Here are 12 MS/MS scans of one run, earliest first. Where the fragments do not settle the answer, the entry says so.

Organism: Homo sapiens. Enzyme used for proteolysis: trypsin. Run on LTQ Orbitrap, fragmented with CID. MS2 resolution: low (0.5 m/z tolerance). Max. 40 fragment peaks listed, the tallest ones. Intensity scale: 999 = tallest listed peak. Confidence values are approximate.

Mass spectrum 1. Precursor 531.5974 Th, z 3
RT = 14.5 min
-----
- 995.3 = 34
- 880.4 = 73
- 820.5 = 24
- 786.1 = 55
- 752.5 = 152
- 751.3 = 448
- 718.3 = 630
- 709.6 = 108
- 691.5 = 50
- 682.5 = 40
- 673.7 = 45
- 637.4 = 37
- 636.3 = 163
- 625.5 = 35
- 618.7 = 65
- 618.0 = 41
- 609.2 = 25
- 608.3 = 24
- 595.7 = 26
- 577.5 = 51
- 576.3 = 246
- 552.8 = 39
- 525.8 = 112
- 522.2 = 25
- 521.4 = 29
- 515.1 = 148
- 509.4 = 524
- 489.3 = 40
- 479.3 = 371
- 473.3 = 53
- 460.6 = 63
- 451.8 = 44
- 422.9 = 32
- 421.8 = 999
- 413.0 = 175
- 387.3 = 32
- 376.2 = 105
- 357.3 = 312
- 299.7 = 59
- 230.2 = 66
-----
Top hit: (tmt)-NYEDEDSLK(tmt), carrying a sodium ion in place of a proton (+21.982 Da) at an undetermined site (90%)
Fragment assignments: y4^2 (357.3), y1 (376.2), y5-H2O^2 or y5-NH3^2 (413.0), y5^2 (421.8), y6^2 or a2 (479.3), y2 (489.3), b6^2 (509.4), precursor-H2O^3 (525.8), b7^2 (552.8), y3 (576.3), y3 iso1 (577.5), a3 (608.3), b8^2 (609.2), y8^2 (625.5), b3 (636.3), b3 iso1 (637.4), b4 (751.3), b4 iso1 (752.5), b5 (880.4)

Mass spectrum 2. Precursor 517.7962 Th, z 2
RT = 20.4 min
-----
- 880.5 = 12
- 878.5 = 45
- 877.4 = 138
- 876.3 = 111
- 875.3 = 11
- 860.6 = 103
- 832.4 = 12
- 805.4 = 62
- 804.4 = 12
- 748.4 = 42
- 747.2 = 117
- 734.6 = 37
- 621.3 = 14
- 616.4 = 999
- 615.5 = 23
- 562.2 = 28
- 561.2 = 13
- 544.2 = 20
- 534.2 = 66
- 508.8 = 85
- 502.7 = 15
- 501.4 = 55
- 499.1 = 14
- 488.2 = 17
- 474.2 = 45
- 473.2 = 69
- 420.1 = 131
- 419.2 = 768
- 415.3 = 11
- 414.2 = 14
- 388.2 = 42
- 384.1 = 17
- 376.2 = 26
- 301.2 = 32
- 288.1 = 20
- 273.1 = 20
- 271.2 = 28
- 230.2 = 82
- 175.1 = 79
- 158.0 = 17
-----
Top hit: (tmt)-ASIN(deam)MLR (99%)
Elemental formula: C41[13C]4H80N11[15N]O13S; Calculated monoisotopic mass: 1033.5793 Da; Explained intensity: 77%; Bonds covered: 6 of 6
Fragment assignments: y1 (175.1), y2-NH3 (271.2), a1 (273.1), y2 (288.1), b1 (301.2), b2 (388.2), y3 (419.2), y3 iso1 (420.1), a3 (473.2), b3 (501.4), precursor-H2O^2 (508.8), y4 (534.2), b4 (616.4), b5 (747.2), b5 iso1 (748.4), b6 (860.6)

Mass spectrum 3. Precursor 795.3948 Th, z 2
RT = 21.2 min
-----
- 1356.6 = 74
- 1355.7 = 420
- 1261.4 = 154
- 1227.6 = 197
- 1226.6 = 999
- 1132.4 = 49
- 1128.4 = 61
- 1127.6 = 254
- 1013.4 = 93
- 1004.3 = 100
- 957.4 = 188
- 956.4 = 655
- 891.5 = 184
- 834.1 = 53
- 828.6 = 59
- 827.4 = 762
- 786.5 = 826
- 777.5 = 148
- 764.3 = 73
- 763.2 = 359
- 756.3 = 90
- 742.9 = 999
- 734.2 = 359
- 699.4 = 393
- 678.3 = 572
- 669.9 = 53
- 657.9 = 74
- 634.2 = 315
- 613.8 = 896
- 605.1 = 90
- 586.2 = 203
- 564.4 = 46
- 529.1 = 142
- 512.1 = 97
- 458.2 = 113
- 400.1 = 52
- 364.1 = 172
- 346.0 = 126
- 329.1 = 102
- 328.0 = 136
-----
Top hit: (tmt)-VEQLGAEGNVEES (99%)
Elemental formula: C63[13C]4H109N16[15N]O27; Calculated monoisotopic mass: 1588.7783 Da; Explained intensity: 65%; Bonds covered: 11 of 12
Fragment assignments: b1 (329.1), y3-H2O (346.0), y3 (364.1), b2 (458.2), b3 (586.2), y6 (634.2), b4 (699.4), b5 (756.3), y7 (763.2), y7 iso1 (764.3), precursor-H2O^2 (786.5), b6 (827.4), y9 (891.5), b7 (956.4), b7 iso1 (957.4), y10 (1004.3), b8 (1013.4), b9 (1127.6), b9 iso1 (1128.4), y11 (1132.4), b10 (1226.6), b10 iso1 (1227.6), y12 (1261.4), b11 (1355.7), b11 iso1 (1356.6)

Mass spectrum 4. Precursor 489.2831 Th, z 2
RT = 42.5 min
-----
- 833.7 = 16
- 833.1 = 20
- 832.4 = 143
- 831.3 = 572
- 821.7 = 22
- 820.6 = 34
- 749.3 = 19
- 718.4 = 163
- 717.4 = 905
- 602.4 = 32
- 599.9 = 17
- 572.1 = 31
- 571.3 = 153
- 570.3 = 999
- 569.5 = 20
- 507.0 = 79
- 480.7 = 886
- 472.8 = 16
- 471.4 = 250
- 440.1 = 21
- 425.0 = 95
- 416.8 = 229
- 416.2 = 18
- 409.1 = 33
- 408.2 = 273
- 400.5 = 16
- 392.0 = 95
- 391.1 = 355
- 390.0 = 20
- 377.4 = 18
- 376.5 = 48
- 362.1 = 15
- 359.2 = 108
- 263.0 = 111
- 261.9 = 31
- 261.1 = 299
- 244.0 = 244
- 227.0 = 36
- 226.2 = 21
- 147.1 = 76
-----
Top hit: (tmt)-LGAVFNQ (99%)
Elemental formula: C42[13C]4H73N10[15N]O12; Calculated monoisotopic mass: 976.5545 Da; Explained intensity: 85%; Bonds covered: 4 of 6
Fragment assignments: y1 (147.1), y2-NH3 (244.0), y2 (261.1), y3-H2O (390.0), y3-NH3 (391.1), y3-NH3 iso1 (392.0), y3 (408.2), y3 iso1 (409.1), b3 (471.4), precursor-H2O^2 (480.7), y4 (507.0), b4 (570.3), b4 iso1 (571.3), b5 (717.4), b5 iso1 (718.4), b6 (831.3), b6 iso1 (832.4)

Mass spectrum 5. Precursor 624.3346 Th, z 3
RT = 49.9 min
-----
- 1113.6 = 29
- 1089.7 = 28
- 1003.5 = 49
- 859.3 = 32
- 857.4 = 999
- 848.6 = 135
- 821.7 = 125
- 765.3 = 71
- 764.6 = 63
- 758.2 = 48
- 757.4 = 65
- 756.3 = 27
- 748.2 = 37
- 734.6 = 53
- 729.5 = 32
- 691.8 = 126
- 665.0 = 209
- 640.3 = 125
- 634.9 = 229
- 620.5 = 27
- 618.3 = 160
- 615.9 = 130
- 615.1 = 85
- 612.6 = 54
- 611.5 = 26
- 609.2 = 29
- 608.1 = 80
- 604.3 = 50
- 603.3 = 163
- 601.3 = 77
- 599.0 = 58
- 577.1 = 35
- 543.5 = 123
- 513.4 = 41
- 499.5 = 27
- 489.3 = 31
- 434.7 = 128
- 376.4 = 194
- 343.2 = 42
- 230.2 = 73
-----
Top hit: (tmt)-LAEMSLEQDNIK(tmt) with a sodium ion in place of a proton (+21.982 Da) (unlocalised) (90%)
Fragment assignments: b1 (343.2), y1 (376.4), y5^2 (434.7), y2 (489.3), y6^2 (499.5), b3 (543.5), y3 (603.3), y3 iso1 (604.3), precursor-H2O^3 (618.3), b9^2 (634.9), y9^2 (665.0), b10^2 (691.8), y10^2 (729.5), b7 (1003.5), b8-H2O (1113.6)

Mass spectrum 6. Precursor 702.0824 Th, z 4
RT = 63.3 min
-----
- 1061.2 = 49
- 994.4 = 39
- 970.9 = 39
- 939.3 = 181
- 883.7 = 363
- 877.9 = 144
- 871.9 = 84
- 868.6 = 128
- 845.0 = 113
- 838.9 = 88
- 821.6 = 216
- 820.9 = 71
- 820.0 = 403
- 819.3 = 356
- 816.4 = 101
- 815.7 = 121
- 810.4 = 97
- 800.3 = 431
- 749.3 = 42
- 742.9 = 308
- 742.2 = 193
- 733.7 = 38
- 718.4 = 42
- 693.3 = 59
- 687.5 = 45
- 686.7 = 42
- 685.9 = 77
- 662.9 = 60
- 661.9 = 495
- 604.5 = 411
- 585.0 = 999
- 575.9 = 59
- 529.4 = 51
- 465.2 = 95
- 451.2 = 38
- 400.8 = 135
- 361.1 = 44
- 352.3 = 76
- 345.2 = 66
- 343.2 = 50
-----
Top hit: (tmt)-DALRDEYDDLSDLNAVQMESVR with a sodium ion in place of a proton (+21.982 Da) (unlocalised) (40%)
Fragment assignments: b1 (345.2), y3 (361.1), b5^2 (400.8), b6^2 (465.2), b3 (529.4), y10^2 (585.0), b8^2 (604.5), b9^2 (661.9), y12^2 (685.9), b10^2 (718.4), y13^2 (742.2), y14^2 or b5 (800.3), b12-H2O^2 (810.4), b12^2 (819.3), y16^2 (939.3), y18^2 (1061.2)

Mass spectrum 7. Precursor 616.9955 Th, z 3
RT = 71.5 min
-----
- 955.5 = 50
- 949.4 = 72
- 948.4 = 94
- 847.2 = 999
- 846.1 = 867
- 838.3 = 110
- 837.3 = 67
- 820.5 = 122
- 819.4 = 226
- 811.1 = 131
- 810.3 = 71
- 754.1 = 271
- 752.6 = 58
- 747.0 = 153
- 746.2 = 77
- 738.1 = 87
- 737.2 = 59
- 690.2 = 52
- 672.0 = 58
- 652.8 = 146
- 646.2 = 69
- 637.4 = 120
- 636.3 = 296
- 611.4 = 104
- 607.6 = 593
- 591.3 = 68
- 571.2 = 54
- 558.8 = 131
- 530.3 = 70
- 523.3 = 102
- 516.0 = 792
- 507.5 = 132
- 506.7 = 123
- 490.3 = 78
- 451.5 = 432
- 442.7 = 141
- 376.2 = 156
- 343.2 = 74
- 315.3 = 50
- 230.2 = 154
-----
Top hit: (tmt)-LFEAEEQDLFK(tmt) + a sodium ion in place of a proton (+21.982 Da) (site open) (90%)
Fragment assignments: a1 (315.3), b1 (343.2), y1 (376.2), y5-NH3^2 or y5-H2O^2 (442.7), y5^2 (451.5), b2 (490.3), y6-H2O^2 (506.7), y6^2 (516.0), y2 (523.3), y7-H2O^2 (571.2), a3 (591.3), b8^2 (607.6), y3 (636.3), y3 iso1 (637.4), b4 (690.2), y10^2 (754.1), b5 (819.4), b5 iso1 (820.5), b6 (948.4), b6 iso1 (949.4)

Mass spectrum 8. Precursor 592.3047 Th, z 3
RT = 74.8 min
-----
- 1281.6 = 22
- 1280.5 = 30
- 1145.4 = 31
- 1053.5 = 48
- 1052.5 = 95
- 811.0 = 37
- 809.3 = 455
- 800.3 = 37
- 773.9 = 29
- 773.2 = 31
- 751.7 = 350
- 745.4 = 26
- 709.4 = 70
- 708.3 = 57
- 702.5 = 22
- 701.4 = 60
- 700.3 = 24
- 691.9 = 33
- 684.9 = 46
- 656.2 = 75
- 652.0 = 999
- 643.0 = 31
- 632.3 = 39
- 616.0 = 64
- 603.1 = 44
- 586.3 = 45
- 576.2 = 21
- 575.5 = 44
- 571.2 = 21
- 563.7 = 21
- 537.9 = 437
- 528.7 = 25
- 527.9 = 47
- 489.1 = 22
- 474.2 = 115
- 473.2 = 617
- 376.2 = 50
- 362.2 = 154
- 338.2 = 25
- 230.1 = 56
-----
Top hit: (tmt)-YYSFFDLDPK(tmt) with a sodium ion in place of a proton (+21.982 Da) (unlocalised) (90%)
Fragment assignments: y1 (376.2), y2 (473.2), y2 iso1 (474.2), b6^2 (537.9), y3-NH3 (571.2), b8^2 (652.0), b9^2 (700.3), y4 (701.4), y4 iso1 (702.5)

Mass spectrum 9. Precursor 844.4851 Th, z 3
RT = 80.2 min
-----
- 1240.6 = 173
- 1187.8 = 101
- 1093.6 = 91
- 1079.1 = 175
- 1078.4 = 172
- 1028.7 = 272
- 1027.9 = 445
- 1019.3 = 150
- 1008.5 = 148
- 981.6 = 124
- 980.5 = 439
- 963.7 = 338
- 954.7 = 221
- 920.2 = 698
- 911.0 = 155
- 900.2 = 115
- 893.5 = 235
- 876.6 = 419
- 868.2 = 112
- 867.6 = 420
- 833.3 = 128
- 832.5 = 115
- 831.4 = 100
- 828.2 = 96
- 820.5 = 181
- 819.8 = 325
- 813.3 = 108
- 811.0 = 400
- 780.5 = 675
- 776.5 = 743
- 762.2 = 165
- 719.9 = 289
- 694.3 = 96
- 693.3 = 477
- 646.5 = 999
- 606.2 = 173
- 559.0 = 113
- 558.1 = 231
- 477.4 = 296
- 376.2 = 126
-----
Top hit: (tmt)-RIVELPAPADFLSLSSETK(tmt) (99%)
Elemental formula: C109[13C]8H193N25[15N]2O34; Calculated monoisotopic mass: 2530.4412 Da; Explained intensity: 83%; Bonds covered: 10 of 18
Fragment assignments: y1 (376.2), y2 (477.4), y3 (606.2), b10^2 (646.5), y4 (693.3), y4 iso1 (694.3), b11^2 (719.9), y12^2 or y5-H2O (762.2), b12^2 (776.5), y5 (780.5), b13-H2O^2 (811.0), b13^2 (819.8), b14-H2O^2 (867.6), b14^2 (876.6), y6 (893.5), b15-H2O^2 (911.0), b15^2 (920.2), b16-H2O^2 (954.7), b16^2 (963.7), y7 (980.5), y7 iso1 (981.6), b7 (1008.5), b17-H2O^2 (1019.3), b17^2 (1027.9), b18^2 (1078.4), y8 (1093.6), y9 (1240.6)

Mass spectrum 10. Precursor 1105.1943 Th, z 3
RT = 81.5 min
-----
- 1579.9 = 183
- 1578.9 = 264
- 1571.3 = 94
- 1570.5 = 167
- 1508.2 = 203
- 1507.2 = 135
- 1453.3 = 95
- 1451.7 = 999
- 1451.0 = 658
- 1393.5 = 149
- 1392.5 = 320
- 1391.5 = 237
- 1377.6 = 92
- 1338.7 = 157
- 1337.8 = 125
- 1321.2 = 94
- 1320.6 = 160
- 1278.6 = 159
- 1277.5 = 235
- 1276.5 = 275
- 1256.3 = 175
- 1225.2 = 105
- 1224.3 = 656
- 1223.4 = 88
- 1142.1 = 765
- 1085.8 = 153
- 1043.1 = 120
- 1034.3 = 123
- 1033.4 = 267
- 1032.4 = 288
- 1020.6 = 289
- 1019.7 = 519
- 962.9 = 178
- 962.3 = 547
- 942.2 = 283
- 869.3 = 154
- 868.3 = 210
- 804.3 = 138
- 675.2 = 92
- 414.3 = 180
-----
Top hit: (tmt)-AIPELDAYEAEGLALDDEDVEELTASQR with a sodium ion in place of a proton (+21.982 Da) (unlocalised) (40%)
Fragment assignments: b2 (414.3), y6 (675.2), y7 (804.3), b6 (868.3), b16^2 (962.3), b17^2 (1019.7), y9 (1032.4), y22^2 (1223.4), y11 (1276.5), y11 iso1 (1277.5), b22^2 (1320.6), y24^2 (1337.8), y12 (1391.5), y26^2 (1451.0), y27^2 (1507.2), b27^2 (1570.5)

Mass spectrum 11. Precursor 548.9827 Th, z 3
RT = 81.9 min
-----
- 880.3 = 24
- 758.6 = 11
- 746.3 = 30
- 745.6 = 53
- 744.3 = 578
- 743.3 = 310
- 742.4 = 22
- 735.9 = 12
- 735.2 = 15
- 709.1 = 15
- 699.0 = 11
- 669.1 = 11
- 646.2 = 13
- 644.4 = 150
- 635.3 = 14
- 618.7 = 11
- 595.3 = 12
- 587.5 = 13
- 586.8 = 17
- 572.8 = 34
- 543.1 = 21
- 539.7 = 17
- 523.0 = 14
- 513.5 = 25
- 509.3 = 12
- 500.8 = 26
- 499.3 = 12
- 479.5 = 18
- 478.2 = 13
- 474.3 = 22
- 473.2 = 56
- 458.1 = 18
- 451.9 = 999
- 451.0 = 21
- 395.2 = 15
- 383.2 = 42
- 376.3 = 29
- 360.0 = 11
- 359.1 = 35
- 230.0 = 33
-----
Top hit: unidentified

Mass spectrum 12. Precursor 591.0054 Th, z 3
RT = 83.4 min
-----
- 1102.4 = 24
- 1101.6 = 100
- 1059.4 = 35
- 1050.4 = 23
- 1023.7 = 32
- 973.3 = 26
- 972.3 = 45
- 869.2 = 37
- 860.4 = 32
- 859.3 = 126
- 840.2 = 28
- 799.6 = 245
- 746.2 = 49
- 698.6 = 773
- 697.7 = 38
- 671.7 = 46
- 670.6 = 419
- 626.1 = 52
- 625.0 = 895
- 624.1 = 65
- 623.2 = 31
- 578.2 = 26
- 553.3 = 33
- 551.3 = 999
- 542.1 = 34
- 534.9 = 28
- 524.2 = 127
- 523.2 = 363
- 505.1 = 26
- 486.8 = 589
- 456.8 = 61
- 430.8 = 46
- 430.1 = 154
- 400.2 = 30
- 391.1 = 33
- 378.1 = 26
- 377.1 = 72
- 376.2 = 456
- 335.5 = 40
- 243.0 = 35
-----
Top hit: (tmt)-TTADQLLEFFK(tmt) (99%)
Elemental formula: C77[13C]8H133N15[15N]2O23; Calculated monoisotopic mass: 1769.9969 Da; Explained intensity: 89%; Bonds covered: 6 of 10
Fragment assignments: y1 (376.2), y1 iso1 (377.1), y4^2 (400.2), b6^2 (430.1), y5^2 (456.8), b7^2 (486.8), y2 (523.2), y2 iso1 (524.2), b8^2 (551.3), b9^2 (625.0), y9^2 or y3 (670.6), b10^2 (698.6), b5 (746.2), y4 (799.6), b6 (859.3), b6 iso1 (860.4), b7 (972.3), b7 iso1 (973.3), b8 (1101.6), b8 iso1 (1102.4)